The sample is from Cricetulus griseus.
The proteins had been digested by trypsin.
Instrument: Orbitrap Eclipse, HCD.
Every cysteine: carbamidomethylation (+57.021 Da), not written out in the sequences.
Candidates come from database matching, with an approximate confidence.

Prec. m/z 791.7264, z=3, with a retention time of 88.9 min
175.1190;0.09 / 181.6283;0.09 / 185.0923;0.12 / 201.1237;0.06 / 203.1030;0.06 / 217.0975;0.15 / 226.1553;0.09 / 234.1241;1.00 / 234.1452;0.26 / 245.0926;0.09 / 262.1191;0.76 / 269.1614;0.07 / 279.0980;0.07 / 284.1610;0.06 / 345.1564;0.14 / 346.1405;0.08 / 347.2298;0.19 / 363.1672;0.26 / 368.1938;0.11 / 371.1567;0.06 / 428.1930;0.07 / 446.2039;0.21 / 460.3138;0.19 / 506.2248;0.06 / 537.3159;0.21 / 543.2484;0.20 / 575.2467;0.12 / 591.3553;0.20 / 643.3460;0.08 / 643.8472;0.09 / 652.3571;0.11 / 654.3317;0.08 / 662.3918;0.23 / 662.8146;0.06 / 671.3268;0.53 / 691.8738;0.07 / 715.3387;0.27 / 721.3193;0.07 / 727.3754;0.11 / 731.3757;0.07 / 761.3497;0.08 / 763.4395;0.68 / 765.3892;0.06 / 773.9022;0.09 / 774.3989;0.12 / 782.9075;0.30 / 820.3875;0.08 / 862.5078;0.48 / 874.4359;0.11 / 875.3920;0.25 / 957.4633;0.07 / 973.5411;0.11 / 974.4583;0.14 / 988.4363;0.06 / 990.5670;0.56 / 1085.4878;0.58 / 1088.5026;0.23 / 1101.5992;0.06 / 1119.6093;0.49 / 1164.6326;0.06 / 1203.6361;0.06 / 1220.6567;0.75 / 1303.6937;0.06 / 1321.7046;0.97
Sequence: YDVGAPSAITISLPGTDPQDAER [90%]
Elemental formula: C102H161N27O38 | Theoretical neutral mass: 2372.1496 Da | Precursor mass error: +3.3 ppm | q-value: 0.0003 | Source protein: Transmembrane protein 115 (Tmem115, G3H8B8) | Residues: 260-282 | Taxon: Cricetulus griseus | Residues the ladder does not order: Y1-D2, V3-A5, P6-A8, T10-L13, G15-D17, P18-E22
Annotated peaks: y10 = 1085.4878 | y6 = 715.3387 | y10++ = 543.2484 | b9 = 874.4359 | y1 = 175.1190 | b8 = 761.3497 | b2 = 279.0980 | b10-H2O = 957.4633 | y9 = 988.4363 | b5 = 506.2248
Probable co-eluting peptide: NFTTEQVTAMLLSK, 2+, precursor 791.91. Ions: y2 = 234.1452 | b2 = 262.1191 | y3 = 347.2298 | b3 = 363.1672 | y4 = 460.3138 | y5 = 591.3553 | y6 = 662.3918 | b6 = 721.3193 | y7 = 763.4395 | b7 = 820.3875 | y8 = 862.5078 | y9 = 990.5670 | y10 = 1119.6093 | y11 = 1220.6567 | y12 = 1321.7046